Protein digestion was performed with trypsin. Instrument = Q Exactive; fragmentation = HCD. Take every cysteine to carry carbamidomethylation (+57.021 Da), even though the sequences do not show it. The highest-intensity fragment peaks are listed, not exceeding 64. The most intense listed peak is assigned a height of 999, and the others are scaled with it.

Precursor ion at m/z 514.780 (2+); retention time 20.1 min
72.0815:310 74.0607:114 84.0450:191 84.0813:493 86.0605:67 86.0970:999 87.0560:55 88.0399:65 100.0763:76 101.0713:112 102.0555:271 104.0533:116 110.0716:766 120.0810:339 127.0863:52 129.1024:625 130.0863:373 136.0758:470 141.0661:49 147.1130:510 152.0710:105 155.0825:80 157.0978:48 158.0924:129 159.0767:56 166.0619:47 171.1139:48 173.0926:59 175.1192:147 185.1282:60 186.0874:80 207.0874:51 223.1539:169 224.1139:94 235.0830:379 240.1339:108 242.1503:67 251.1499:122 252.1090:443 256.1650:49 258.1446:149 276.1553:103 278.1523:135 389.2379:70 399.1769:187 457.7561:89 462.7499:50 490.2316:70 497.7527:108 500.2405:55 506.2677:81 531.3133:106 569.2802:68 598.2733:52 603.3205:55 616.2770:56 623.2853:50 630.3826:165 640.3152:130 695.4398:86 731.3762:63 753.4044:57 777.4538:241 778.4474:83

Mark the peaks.
y1 +K at 147.1130, y2 +E at 276.1553, y3 +L at 389.2379, y5 +AA at 531.3133, y6 +V at 630.3826, y7 +F at 777.4538, y8++ +H at 457.7561, b2 +NH at 252.1090, b3 +F at 399.1769, b5 +VA at 569.2802, b6 +A at 640.3152, b7 +L at 753.4044, y1-H2O at 129.1024, y1-NH3 at 130.0863, y2-H2O at 258.1446, b2-NH3 at 235.0830, a1 at 87.0560, a2 at 224.1139, precursor-NH3++ at 506.2677, internal VA at 171.1139, internal AL at 185.1282, internal VAA at 242.1503, internal AAL at 256.1650, imm. V at 72.0815, imm. E-H2O at 84.0450, imm. K-NH3 at 84.0813, imm. L/I at 86.0970, imm. E at 102.0555, imm. H at 110.0716, imm. F at 120.0810

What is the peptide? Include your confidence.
{"NHFVAALEK": "99%"}

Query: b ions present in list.
b2, b3, b5, b6 and b7.